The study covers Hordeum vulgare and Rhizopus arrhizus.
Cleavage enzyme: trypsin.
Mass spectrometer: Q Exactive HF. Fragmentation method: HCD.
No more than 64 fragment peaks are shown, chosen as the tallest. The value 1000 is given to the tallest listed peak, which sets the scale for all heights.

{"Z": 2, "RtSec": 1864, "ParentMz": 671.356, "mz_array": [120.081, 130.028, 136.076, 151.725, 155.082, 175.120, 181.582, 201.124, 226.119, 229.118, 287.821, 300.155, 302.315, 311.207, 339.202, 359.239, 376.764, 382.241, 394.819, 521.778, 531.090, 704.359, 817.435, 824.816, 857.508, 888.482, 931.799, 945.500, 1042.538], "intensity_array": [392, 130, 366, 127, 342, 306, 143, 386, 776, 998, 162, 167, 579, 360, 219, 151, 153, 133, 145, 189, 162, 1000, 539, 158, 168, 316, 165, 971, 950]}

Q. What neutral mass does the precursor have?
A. A neutral mass of 1340.697 Da follows from (m/z − 1.00728) × 2.

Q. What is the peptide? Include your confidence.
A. IDAPGAISEEALR (0.99)

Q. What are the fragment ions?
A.
- y1, 175.120
- y3, 359.239
- y6, 704.359
- y7, 817.435
- y8, 888.482
- y9, 945.500
- y10, 1042.538
- y10 2+, 521.778
- b2, 229.118
- b3, 300.155
- a2, 201.124
- internal PG, 155.082
- internal APG, 226.119
- internal PGAI, 339.202

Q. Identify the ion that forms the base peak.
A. It is y6 at m/z 704.359: the last 6 residues (SEEALR), charge 1+.

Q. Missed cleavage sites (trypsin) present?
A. No missed cleavages.

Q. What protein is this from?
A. Small COPII coat GTPase SAR1 (G6F51_009294, A0A9P6Y5G6, Rhizopus oryzae), residues 131 to 143 (shared; other genes: 3).